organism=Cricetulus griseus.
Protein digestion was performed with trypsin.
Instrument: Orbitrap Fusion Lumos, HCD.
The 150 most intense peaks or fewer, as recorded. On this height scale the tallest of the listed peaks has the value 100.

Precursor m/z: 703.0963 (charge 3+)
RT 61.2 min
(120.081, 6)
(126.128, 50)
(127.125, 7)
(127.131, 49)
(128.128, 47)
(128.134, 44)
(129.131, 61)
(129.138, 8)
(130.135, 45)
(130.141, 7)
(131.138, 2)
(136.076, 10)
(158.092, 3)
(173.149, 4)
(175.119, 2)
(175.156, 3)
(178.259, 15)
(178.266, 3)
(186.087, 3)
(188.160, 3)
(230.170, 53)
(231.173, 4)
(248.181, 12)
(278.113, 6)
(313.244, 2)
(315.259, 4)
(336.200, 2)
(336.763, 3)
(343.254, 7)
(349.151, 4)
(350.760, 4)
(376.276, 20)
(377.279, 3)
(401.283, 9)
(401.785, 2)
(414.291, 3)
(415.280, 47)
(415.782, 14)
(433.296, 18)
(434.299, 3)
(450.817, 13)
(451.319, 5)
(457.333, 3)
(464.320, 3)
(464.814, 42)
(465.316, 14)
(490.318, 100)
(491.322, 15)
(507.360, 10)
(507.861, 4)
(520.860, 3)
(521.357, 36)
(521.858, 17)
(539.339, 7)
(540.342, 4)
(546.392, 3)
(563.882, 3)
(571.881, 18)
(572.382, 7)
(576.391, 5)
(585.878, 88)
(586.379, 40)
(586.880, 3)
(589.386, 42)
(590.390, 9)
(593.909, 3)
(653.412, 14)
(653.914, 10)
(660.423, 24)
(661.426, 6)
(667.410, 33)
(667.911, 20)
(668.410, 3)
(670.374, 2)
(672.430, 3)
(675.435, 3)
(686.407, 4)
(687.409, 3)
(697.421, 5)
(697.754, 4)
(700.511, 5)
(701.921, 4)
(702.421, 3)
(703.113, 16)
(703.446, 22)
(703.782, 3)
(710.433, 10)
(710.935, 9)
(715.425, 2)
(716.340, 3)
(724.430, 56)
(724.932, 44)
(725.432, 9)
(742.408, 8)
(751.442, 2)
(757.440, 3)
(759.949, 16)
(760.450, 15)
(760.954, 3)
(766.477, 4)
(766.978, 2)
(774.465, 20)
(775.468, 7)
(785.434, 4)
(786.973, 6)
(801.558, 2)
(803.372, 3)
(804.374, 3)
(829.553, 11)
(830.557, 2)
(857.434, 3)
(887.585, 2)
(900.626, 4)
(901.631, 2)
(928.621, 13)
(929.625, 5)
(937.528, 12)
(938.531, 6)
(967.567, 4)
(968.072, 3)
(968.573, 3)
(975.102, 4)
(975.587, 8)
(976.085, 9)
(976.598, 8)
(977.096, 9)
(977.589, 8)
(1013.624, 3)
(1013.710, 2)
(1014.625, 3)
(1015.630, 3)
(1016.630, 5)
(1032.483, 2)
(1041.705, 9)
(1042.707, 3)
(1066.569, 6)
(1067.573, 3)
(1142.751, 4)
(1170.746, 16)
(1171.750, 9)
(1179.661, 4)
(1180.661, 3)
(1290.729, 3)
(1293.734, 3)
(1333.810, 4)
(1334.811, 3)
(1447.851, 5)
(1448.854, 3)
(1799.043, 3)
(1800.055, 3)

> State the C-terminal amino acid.
Lysine, i.e. K.

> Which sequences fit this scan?
[TMT6plex]-LK[TMT6plex]EVLEYNAVGGK[TMT6plex]
Probability: 0.99

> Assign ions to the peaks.
126.128 reporter; 127.125 reporter; 127.131 reporter; 128.128 reporter; 128.134 reporter; 129.131 reporter; 129.138 reporter; 130.135 reporter; 130.141 reporter; 131.138 reporter; 136.076 imm. Y; 158.092 internal NA-28; 186.087 internal NA; 230.170 cleaved tag; 231.173 cleaved tag isotope; 278.113 internal YN; 315.259 a1; 343.254 b1; 349.151 internal YNA; 350.760 b2^2; 376.276 y1; 377.279 y1 isotope; 415.280 b3^2; 415.782 b3^2 isotope; 433.296 y2; 434.299 y2 isotope; 464.814 b4^2; 465.316 b4^2 isotope; 490.318 y3; 491.322 y3 isotope; 521.357 b5^2; 521.858 b5^2 isotope; 585.878 b6^2; 586.379 internal K[TMT6plex]EV; 589.386 y4; 590.390 y4 isotope; 660.423 y5; 661.426 y5 isotope; 667.410 b7^2; 667.911 b7^2 isotope; 668.410 b7^2 2nd isotope; 697.421 parent-17^3; 697.754 parent-17^3 isotope; 700.511 b2; 715.425 b8-18^2; 724.430 b8^2; 724.932 b8^2 isotope; 725.432 b8^2 2nd isotope; 751.442 b9-17^2; 757.440 y6-17; 759.949 b9^2; 760.450 b9^2 isotope; 760.954 b9^2 2nd isotope; 774.465 y6; 775.468 y6 isotope; 801.558 a3; 829.553 b3; 830.557 b3 isotope; 900.626 a4; 901.631 a4 isotope; 928.621 b4; 929.625 b4 isotope; 937.528 y7; 938.531 y7 isotope; 1013.710 a5; 1041.705 b5; 1042.707 b5 isotope; 1066.569 y8; 1067.573 y8 isotope; 1142.751 a6; 1170.746 b6; 1171.750 b6 isotope; 1179.661 y9; 1180.661 y9 isotope; 1333.810 b7; 1334.811 b7 isotope; 1447.851 b8; 1448.854 b8 isotope